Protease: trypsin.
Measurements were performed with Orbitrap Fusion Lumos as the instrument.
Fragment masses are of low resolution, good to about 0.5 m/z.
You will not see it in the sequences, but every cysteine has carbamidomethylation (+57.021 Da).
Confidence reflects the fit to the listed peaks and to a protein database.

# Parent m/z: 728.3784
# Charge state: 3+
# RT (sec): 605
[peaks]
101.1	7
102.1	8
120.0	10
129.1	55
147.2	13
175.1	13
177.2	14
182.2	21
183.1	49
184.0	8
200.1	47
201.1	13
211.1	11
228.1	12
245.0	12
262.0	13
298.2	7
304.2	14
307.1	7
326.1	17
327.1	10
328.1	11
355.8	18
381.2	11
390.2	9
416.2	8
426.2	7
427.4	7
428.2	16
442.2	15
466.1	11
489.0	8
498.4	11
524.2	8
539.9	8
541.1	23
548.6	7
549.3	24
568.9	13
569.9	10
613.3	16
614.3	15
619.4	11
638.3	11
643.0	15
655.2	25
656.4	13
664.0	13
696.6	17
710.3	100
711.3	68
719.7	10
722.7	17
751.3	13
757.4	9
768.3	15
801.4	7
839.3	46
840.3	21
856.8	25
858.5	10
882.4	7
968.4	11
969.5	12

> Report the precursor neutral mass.
2182.113 Da, calculated as (m/z − 1.00728) × 3.

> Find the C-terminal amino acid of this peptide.
R = arginine.

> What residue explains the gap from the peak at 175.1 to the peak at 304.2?
The distance between the peaks is 129.1, which fits the residue mass of glutamate (E), 129.0.

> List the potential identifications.
QVDENSLISTKEEPPVLER
Probability: 0.99

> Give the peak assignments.
175.1 y1; 304.2 y2; 613.3 y5; 307.1 y5^2; 710.3 y6; 355.8 y6^2; 839.3 y7; 968.4 y8; 548.6 y9^2; 643.0 y11^2; 856.8 y15^2; 228.1 b2; 539.9 y9-H2O^2; 211.1 b2-NH3; 326.1 b3-NH3; 655.2 b6-H2O; 768.3 b7-H2O; 882.4 b8-NH3; 664.0 b12-H2O^2; 101.1 a1; 200.1 a2; 656.4 b6-H2O+i; 840.3 y7+i

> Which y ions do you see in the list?
y1, y2, y5, y6, y7, y8, y9, y11 and y15.

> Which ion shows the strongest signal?
At m/z 710.3 the ion is y6, which denotes the last 6 residues (PPVLER), charge 1+.